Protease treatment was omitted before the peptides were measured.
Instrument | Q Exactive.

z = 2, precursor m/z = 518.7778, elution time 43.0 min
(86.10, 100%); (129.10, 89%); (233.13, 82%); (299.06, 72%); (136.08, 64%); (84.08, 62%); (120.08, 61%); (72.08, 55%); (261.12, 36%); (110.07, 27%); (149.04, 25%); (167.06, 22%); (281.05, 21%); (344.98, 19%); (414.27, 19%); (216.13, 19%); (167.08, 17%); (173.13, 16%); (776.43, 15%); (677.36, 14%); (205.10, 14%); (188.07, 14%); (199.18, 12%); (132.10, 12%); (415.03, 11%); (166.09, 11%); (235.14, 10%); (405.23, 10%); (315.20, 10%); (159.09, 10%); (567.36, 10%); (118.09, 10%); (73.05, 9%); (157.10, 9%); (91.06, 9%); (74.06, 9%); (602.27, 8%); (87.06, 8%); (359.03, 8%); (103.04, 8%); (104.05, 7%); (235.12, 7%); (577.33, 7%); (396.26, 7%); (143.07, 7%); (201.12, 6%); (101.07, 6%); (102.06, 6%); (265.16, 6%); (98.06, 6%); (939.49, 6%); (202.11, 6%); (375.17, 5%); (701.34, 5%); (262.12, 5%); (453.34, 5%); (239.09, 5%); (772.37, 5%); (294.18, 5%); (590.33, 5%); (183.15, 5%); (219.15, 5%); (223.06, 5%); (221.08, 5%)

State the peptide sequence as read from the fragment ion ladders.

Precursor m/z = 518.7778, charge = 2+, neutral mass = 1035.541 Da.

y ladder as read from the C-terminus, with water plus a proton (19.018) as the base:
y1 205.10: +186.08 = W
y2 262.12: +57.02 = G
y(n) 590.33: +328.21 = a gap (residues unknown)
y(n) 677.36: +87.03 = S
y(n) 776.43: +99.07 = V
y(n) 939.49: +163.06 = Y
Mass difference, last y ion to MH+: 97.06 = P

From these steps alone: PYVS<328.21>GW.

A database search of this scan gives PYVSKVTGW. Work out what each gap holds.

KVT weighs 328.211, for the gap of 328.21.
Total: 1035.539 Da calculated, 1035.541 Da from the precursor.

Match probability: 99%
Interpreted peaks: y1 = 205.10 | y2 = 262.12 | y5 = 590.33 | y6 = 677.36 | y7 = 776.43 | y8 = 939.49 | b2 = 261.12 | a2 = 233.13 | VSK internal = 315.20 | VSKV internal = 414.27 | imm V = 72.08 | imm T = 74.06 | imm K-NH3 = 84.08 | imm Y = 136.08 | imm W = 159.09